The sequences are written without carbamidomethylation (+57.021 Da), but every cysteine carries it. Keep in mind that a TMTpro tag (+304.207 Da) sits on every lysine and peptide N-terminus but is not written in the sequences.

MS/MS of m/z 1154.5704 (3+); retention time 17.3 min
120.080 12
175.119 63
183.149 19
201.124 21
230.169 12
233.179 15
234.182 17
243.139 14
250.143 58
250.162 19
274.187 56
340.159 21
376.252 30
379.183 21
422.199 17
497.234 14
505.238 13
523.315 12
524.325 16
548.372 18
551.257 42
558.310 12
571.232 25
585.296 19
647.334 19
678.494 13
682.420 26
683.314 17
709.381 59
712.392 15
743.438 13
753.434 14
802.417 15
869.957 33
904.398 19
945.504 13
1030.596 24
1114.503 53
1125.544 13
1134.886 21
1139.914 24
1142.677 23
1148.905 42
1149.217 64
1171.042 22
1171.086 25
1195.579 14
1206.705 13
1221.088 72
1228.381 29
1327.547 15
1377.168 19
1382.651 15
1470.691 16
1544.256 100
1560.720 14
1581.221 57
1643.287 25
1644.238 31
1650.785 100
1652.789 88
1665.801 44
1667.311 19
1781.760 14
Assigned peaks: 175.12 (y1+ +R), 274.19 (y2+ +V), 1114.50 (y20++), 1171.04 (y21++ +I), 1377.17 (y25++), 376.25 (b1+ +A), 523.32 (b2+ +F), 709.38 (b4+ +AD), 1560.72 (y14-NH3+), 1148.91 (p-NH3+++), 120.08 (Imm-F)
Proposed peptide: AFADALEVIPMALSENSGMNPIQTMTEVR + a sodium ion in place of a proton (+21.982 Da) (site open) 0.40

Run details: The sample was obtained from Homo sapiens. Sample conditions: run type: fraction series; material: spinal cord tissue; extract: high-pH reversed-phase peptide fraction; fraction: 06. The digestion used trypsin. The spectra come from Orbitrap Astral, and fragmentation was by HCD.